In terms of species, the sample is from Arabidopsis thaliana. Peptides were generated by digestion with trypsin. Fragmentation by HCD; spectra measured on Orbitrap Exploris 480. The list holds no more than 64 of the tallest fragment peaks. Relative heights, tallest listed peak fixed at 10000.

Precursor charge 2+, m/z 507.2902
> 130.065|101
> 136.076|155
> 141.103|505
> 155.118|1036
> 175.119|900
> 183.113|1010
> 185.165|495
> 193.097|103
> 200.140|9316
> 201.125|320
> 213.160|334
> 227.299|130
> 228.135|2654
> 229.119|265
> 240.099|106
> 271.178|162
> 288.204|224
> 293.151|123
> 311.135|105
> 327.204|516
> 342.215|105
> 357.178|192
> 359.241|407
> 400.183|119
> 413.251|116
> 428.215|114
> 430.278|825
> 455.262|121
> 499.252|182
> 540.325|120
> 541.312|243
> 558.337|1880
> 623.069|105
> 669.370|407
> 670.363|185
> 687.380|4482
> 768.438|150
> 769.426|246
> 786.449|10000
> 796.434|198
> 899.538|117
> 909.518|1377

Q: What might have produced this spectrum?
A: NIVEQAAIR (firm)

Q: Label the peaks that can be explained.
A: y1 +R at 175.12, y2 +I at 288.20, y3 +A at 359.24, y4 +A at 430.28, y5 +Q at 558.34, y6 +E at 687.38, y7 +V at 786.45, y8 +I at 899.54, b2 +NI at 228.14, b3 +V at 327.20, y2-NH3 at 271.18, y3-NH3 at 342.22, y4-NH3 at 413.25, y5-NH3 at 541.31, y6-H2O at 669.37, y7-H2O at 768.44, y7-NH3 at 769.43, a2 at 200.14, int. IV-CO at 185.17, int. VE-CO at 201.13, int. IV at 213.16, int. VE at 229.12, int. VEQ at 357.18, int. EQAA at 400.18, int. VEQA at 428.22